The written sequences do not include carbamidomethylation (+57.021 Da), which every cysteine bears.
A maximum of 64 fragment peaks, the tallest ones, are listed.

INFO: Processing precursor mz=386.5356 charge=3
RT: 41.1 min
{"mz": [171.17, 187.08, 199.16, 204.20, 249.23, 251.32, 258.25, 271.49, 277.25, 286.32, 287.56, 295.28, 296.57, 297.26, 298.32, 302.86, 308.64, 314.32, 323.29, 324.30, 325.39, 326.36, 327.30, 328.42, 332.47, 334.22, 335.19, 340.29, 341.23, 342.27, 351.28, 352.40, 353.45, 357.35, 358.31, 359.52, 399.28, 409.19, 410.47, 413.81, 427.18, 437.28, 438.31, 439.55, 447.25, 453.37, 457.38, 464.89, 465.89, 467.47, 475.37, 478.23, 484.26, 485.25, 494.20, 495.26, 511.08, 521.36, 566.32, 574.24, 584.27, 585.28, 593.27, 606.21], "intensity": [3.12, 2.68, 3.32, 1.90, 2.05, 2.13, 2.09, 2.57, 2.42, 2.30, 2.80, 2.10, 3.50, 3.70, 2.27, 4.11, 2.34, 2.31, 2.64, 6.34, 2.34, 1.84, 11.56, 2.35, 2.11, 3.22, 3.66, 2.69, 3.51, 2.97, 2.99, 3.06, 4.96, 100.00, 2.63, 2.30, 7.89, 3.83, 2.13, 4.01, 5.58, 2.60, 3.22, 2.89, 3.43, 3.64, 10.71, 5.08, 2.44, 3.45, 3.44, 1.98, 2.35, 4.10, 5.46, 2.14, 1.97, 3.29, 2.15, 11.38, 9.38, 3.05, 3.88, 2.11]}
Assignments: 357.35 (y(6)++), 457.38 (y(8)++)
Call: EDSLPDGLRR (0.98)
Chemical formula: C47H80N16O18
Precursor error: +1.1 ppm
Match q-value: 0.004
Neutral mass: 1156.585 Da
Stretches of unproven order: E1-D2, S3-L4, P5-R10

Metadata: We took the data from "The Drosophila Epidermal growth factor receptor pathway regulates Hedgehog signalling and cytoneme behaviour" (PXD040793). Sample: Drosophila melanogaster. Recorded for this sample: material: whole larvae; genotype: act-Gal4, Gal80ts > UAS-Ihog-RFP; treatment: RFP-Trap pull-down of Ihog-RFP; time: 18 h transgene expression; extract: RFP-Trap immunoprecipitate. Protease: trypsin. Which instrument and fragmentation? LTQ Orbitrap Velos and CID. Low-resolution MS/MS; allow 0.5 m/z on fragment masses.